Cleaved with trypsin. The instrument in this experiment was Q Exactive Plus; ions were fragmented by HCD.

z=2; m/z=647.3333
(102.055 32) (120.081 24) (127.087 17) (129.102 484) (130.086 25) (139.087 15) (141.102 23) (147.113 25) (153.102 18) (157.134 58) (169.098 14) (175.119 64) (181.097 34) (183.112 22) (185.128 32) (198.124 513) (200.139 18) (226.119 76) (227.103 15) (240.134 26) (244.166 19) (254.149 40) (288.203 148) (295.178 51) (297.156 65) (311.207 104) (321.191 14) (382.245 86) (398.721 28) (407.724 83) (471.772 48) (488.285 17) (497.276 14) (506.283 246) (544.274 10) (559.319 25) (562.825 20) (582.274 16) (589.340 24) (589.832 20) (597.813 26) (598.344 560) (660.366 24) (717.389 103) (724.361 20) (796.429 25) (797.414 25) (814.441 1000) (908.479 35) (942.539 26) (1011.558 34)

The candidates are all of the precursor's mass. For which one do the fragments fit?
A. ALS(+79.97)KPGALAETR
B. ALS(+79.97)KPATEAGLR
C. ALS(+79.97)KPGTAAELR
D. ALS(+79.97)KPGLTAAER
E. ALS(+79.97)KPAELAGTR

ALS(+79.97)KPGTAAELR, choice C. Compare the matched b and y ions: 9 for A, 8 for B, 11 for C, 8 for D and 7 for E.

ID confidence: firm
Ion assignments: [(814.44, "y8"), (598.34, "precursor-H3PO4++"), (506.28, "y10-H3PO4++"), (288.20, "y2"), (717.39, "y7"), (382.25, "b4-H3PO4"), (407.72, "y8++"), (175.12, "y1"), (157.13, "a2"), (471.77, "y9++"), (254.15, "b3-H3PO4"), (908.48, "b10-H3PO4"), (1011.56, "y10-H3PO4"), (102.06, "Imm-E"), (185.13, "b2"), (398.72, "y8-H2O++"), (942.54, "y9"), (796.43, "y8-H2O"), (797.41, "y8-NH3"), (559.32, "y5"), (660.37, "y6"), (562.83, "y11-H3PO4++"), (488.29, "y4")]